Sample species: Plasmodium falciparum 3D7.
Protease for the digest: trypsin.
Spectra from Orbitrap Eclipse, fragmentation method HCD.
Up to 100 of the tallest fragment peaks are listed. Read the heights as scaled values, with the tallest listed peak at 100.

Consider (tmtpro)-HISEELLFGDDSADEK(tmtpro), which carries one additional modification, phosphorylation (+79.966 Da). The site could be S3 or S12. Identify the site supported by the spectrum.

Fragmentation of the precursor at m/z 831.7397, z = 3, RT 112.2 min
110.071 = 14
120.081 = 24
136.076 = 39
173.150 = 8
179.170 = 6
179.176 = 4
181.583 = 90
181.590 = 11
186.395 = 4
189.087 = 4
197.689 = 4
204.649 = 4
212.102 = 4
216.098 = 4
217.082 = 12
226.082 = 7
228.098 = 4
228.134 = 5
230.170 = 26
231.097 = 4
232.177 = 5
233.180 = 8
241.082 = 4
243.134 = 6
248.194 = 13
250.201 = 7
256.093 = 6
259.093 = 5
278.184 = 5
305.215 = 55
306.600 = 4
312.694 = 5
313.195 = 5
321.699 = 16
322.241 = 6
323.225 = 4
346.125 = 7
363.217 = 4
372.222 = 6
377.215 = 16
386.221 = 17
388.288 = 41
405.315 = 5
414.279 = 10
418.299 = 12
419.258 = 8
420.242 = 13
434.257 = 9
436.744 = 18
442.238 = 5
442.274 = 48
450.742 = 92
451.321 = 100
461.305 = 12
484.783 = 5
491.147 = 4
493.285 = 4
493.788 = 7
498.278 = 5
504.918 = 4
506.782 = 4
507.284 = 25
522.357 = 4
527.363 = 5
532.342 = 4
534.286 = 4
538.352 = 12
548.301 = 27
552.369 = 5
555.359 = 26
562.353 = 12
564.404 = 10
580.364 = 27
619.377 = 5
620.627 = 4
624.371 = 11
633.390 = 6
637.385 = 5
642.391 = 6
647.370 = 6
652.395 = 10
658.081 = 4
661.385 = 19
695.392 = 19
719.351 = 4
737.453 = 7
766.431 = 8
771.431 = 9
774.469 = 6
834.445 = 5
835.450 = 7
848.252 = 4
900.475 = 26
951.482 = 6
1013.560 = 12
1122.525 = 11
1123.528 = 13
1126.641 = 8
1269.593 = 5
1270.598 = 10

(tmtpro)-HISEELLFGDDS(ph)ADEK(tmtpro), modified at S12. The evidence from b5++ at 450.742, b6++ at 507.284 and b5 at 900.475 fits S12 and not S3.

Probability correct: 99%
Peak labels: y1 = 451.321; y2 = 580.364; y3 = 695.392; y4 = 766.431; b1 = 442.274; b2 = 555.359; b2++ = 278.184; b3 = 642.391; b3++ = 321.699; b4 = 771.431; b4++ = 386.221; b5 = 900.475; b5++ = 450.742; b6 = 1013.560; b6++ = 507.284; b7 = 1126.641; y2-H2O = 562.353; y5-H3PO4 = 835.450; y8-H3PO4 = 1122.525; y9-H3PO4 = 1269.593; b3-H2O++ = 312.694; b4-H2O++ = 377.215; b6-H2O++ = 498.278; a1 = 414.279; a2 = 527.363; int SE-CO = 189.087; int SE = 217.082; int EE-CO = 231.097; int EE-H2O = 241.082; int EL = 243.134; int EE = 259.093; int SEE = 346.125; H immonium = 110.071; F immonium = 120.081; whole tag = 305.215; y8-H3PO4 iso1 = 1123.528